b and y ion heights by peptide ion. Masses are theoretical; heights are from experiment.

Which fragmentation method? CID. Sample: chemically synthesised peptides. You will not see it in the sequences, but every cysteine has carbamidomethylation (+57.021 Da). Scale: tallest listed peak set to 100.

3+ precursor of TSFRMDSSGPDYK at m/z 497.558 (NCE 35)
189.087 9 b2
213.105 1 y3^2
261.632 2 y4^2
290.142 2 y5^2
310.176 26 y2
333.658 4 y6^2
369.666 5 b6^2
377.174 3 y7^2
413.182 5 b7^2
434.688 2 y8^2
456.698 5 b8^2
492.257 3 b4
522.256 6 y4
578.259 4 y10^2
579.277 11 y5
591.248 26 b11^2
623.297 2 b5
651.793 100 y11^2
666.309 6 y6
672.780 3 b12^2
695.309 14 y12^2
738.324 3 b6
753.341 5 y7
825.356 2 b7
912.388 1 b8
969.409 1 b9

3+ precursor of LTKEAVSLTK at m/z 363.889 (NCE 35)
147.113 8 y1
181.126 1 y3^2
215.139 12 b2
224.642 20 y4^2
236.642 1 b4^2
248.160 15 y2
272.160 2 b5^2
274.176 6 y5^2
321.695 37 b6^2
343.234 10 b3
421.753 1 b8^2
438.263 44 y8^2
448.277 100 y4
472.277 9 b4
488.787 89 y9^2
543.314 11 b5
547.345 4 y5
618.382 1 y6
642.382 10 b6
729.414 2 b7
747.425 2 y7

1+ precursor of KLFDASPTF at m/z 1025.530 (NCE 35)
364.187 14 y3
389.255 4 b3
451.219 3 y4
504.282 41 b4
575.319 16 b5
637.283 2 y6
662.351 100 b6
759.404 5 b7
784.351 7 y7
860.451 25 b8
897.435 5 y8

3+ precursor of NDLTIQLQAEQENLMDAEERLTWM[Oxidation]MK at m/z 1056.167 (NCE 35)
343.161 4 b3
444.209 5 b4
555.775 2 y8^2
557.293 2 b5
611.268 1 y4
620.297 1 y9^2
655.815 2 y10^2
685.352 3 b6
712.316 2 y5
713.329 4 y11^2
778.849 3 y12^2
798.436 8 b7
835.391 2 y13^2
892.412 7 y14^2
926.494 5 b8
956.934 8 y15^2
981.501 3 y7
997.531 6 b9
1020.963 9 y16^2
1085.484 23 y17^2
1121.003 52 y18^2
1126.574 3 b10
1185.032 63 y19^2
1228.092 2 b21^2
1241.574 67 y20^2
1254.632 2 b11
1305.604 100 y21^2
1310.623 4 y10
1362.146 57 y22^2
1371.656 1 b23^2
1383.675 2 b12
1412.669 56 y23^2
1469.211 5 y24^2

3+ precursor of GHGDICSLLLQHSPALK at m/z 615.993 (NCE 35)
195.088 9 b2
252.109 1 b3
260.197 2 y2
326.692 3 y6^2
367.136 2 b4
420.687 3 b8^2
428.287 9 y4
447.264 4 y8^2
477.229 6 b9^2
480.220 1 b5
503.806 4 y9^2
515.319 12 y5
533.771 4 b10^2
560.348 2 y10^2
603.864 16 y11^2
640.251 1 b6
652.378 16 y6
666.330 6 b12^2
683.879 6 y12^2
709.846 8 b13^2
727.283 1 b7
740.421 9 y13^2
758.372 2 b14^2
780.436 9 y7
793.891 10 b15^2
797.935 8 y14^2
826.445 100 y15^2
840.367 8 b8
850.433 24 b16^2
893.520 9 y8
894.975 5 y16^2
953.451 10 b9
1006.604 3 y9
1066.535 3 b10
1194.594 2 b11

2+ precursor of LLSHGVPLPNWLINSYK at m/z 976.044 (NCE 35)
310.176 1 y2
397.208 1 y3
451.266 3 b4
508.288 6 b5
511.251 5 y4
607.356 57 b6
624.335 4 y5
664.380 1 b12^2
704.409 1 b7
722.403 1 y12^2
737.419 3 y6
817.493 12 b8
819.444 16 y14^2
821.459 1 b15^2
862.960 15 y15^2
902.991 1 b16^2
914.546 2 b9
919.502 2 y16^2
923.499 6 y7
1028.589 2 b10
1134.594 19 y9
1214.668 2 b11
1247.678 1 y10
1327.752 7 b12
1344.731 100 y11
1440.836 5 b13
1443.799 4 y12
1500.821 9 y13
1554.879 1 b14

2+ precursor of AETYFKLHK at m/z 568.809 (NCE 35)
201.087 13 b2
284.172 14 y2
302.135 11 b3
397.256 11 y3
418.245 4 y6^2
465.198 4 b4
468.769 100 y7^2
495.756 11 b8^2
525.351 13 y4
533.290 9 y8^2
612.266 5 b5
672.419 32 y5
740.361 3 b6
835.482 28 y6
853.445 17 b7
936.530 31 y7
990.504 44 b8

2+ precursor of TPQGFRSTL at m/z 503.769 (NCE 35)
199.108 7 b2
233.150 2 y2
327.166 2 b3
384.188 3 b4
387.698 3 b7^2
404.719 19 y7^2
438.222 19 b8^2
453.246 100 y8^2
476.283 8 y4
531.256 1 b5
623.351 9 y5
680.373 52 y6
687.357 3 b6
774.389 2 b7
808.431 27 y7
875.437 2 b8
905.484 2 y8

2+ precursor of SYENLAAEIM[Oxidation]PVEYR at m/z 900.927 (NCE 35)
338.182 14 y2
467.225 16 y3
494.188 2 b4
562.276 2 y9^2
566.293 1 y4
607.272 15 b5
663.346 100 y5
678.309 13 b6
711.358 2 y12^2
749.346 12 b7
775.880 5 y13^2
810.381 72 y6
878.389 16 b8
923.466 43 y7
991.473 27 b9
1052.508 53 y8
1123.545 64 y9
1138.509 51 b10
1194.582 51 y10
1307.666 5 y11
1334.630 13 b12
1421.709 3 y12
1463.672 14 b13
1626.736 4 b14

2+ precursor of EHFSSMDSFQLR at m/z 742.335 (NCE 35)
267.109 18 b2
288.203 6 y2
414.177 24 b3
416.262 12 y3
501.209 6 b4
534.708 6 b9^2
563.330 12 y4
588.241 3 b5
650.362 42 y5
677.814 21 y11^2
719.282 6 b6
765.389 39 y6
834.309 15 b7
896.429 33 y7
983.461 45 y8
1068.409 3 b9
1070.494 85 y9
1196.468 3 b10
1217.562 100 y10
1309.552 6 b11

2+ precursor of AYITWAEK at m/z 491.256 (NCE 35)
235.108 38 b2
276.155 2 y2
347.193 3 y3
348.192 14 b3
374.205 6 y6^2
449.239 7 b4
455.737 5 y7^2
533.272 10 y4
634.320 52 y5
635.319 15 b5
706.356 2 b6
747.404 100 y6
835.398 3 b7
910.467 1 y7

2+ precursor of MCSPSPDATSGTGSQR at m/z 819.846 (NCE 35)
292.078 14 b2
303.178 1 y2
379.110 20 b3
390.210 3 y3
397.194 2 y8^2
447.231 12 y4
476.163 2 b4
538.752 19 y11^2
548.279 7 y5
563.195 12 b5
582.268 5 y12^2
605.300 19 y6
630.794 61 y13^2
674.310 100 y14^2
692.332 35 y7
754.326 14 y15^2
775.275 18 b7
793.380 30 y8
846.312 11 b8
864.417 24 y9
947.360 12 b9
979.444 5 y10
1034.392 8 b10
1076.497 78 y11
1091.413 3 b11
1163.529 8 y12
1192.461 7 b12
1249.482 2 b13
1260.582 90 y13
1336.514 1 b14
1347.614 48 y14
1464.573 4 b15